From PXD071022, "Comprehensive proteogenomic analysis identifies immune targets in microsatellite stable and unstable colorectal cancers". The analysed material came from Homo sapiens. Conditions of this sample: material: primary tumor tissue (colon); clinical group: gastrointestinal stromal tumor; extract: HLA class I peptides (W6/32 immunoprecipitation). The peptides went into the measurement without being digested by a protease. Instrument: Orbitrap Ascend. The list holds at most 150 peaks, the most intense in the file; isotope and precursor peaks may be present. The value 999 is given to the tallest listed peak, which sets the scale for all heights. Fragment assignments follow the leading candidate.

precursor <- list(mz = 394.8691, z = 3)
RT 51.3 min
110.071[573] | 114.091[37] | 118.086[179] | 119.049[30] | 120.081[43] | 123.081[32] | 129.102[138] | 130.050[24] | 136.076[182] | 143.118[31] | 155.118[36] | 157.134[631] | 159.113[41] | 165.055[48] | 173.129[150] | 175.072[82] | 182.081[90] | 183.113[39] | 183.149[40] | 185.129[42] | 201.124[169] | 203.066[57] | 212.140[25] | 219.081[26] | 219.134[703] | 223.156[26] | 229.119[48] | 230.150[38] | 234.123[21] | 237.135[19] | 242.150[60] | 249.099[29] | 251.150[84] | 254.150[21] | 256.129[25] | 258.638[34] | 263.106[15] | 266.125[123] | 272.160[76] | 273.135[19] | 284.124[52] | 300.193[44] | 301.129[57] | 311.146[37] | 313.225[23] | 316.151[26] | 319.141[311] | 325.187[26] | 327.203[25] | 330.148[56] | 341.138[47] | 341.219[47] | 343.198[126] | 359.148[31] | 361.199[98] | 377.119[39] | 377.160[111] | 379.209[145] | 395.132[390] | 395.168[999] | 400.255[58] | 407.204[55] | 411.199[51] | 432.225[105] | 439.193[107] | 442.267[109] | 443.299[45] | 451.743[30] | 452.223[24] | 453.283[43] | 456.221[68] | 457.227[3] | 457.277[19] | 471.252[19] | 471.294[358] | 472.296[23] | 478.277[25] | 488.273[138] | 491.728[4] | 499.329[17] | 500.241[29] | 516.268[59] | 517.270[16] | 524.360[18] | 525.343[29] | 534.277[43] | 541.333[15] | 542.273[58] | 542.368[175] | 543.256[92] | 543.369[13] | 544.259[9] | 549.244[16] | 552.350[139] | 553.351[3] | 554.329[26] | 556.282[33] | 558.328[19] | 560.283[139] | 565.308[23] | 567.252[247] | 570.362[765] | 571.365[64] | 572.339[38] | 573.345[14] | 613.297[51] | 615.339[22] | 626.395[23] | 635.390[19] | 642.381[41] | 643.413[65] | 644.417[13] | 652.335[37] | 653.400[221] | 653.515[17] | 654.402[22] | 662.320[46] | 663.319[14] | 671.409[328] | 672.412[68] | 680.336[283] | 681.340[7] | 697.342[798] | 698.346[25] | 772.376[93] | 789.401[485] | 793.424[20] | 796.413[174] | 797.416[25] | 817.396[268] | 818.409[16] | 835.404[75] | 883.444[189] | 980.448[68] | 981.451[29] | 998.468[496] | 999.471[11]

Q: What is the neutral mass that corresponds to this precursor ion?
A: By the relation M = (m/z − 1.00728) × 3, M is 1181.585 Da.

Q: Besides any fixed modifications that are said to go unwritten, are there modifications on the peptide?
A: The answer is no.

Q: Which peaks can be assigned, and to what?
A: y1 +Y (182.081), y2 +H (319.141), y3 +L (432.225), y4 +Q (560.283), y5 +H (697.342), y6 +V (796.413), y7 +S (883.444), y8 +D (998.468), y9^2+ +I (556.282), b2 +AI (185.129), y2-18 (301.129), y4-18 (542.273), y4-17 (543.256), a2 (157.134), a3 (272.160), int(IDS) (316.151), int(HQL) (379.209), int(DSVH) (439.193), int(SVHQ) (452.223), int(VHQL) (478.277), int(HQLH) (516.268), imm. H (110.071), imm. Y (136.076), int(HQLH) M+1 (517.270), y4-17 M+1 (544.259), y5 M+1 (698.346), y6 M+1 (797.416), y8 M+1 (999.471)

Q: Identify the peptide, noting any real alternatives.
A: AIDSVHQLHY
Probability correct: 99%